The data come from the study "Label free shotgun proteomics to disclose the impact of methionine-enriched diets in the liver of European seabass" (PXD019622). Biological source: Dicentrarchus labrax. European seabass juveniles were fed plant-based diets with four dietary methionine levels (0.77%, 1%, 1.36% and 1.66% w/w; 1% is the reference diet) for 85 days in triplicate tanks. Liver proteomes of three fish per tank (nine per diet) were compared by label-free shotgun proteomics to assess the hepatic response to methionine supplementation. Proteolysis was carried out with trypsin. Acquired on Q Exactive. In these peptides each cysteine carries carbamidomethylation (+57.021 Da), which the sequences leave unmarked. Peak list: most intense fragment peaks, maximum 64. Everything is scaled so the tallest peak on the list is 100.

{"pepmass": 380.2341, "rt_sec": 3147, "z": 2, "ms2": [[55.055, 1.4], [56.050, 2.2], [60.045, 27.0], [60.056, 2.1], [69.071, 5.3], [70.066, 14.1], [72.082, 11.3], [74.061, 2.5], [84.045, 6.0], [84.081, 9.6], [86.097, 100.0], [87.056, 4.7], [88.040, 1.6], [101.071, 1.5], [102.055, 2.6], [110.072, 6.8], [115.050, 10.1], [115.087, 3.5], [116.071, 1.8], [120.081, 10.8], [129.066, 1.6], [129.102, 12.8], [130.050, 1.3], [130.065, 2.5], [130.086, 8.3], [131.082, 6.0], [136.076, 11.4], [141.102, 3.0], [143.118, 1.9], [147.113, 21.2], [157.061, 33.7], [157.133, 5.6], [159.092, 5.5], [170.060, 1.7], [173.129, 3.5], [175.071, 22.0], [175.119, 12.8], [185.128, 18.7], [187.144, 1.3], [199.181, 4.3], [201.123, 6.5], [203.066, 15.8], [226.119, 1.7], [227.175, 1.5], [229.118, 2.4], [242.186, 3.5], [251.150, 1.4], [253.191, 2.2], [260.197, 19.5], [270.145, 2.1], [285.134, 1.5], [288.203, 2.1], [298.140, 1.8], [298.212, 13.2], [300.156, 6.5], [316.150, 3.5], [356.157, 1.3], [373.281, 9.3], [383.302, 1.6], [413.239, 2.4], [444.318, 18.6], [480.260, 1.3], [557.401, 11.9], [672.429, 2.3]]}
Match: SDIALLK
Confidence: confident
Close rivals: n/a
Mods: none
Precursor mass error: -0.2 ppm
Explained intensity: 65%
Precursor neutral mass: 758.454 Da
Order not fixed by the main ion series: none
Fragment assignments: 86.097: Imm-L/I | 60.045: a1 | 175.071: a2 | 147.113: y1 | 260.197: y2 | 185.128: internal IA | 444.318: y4 | 203.066: b2 | 298.212: internal IAL | 129.102: y1-H2O | 557.401: y5 | 84.081: Imm-K-NH3 | 373.281: y3 | 130.086: y1-NH3 | 300.156: internal DIA | 201.123: internal DI-CO | 157.133: internal IA-CO | 199.181: internal LL-CO | 242.186: y2-H2O | 316.150: b3 | 229.118: internal DI | 413.239: internal DIAL | 672.429: y6 | 298.140: b3-H2O | 88.040: Imm-D | 227.175: internal LL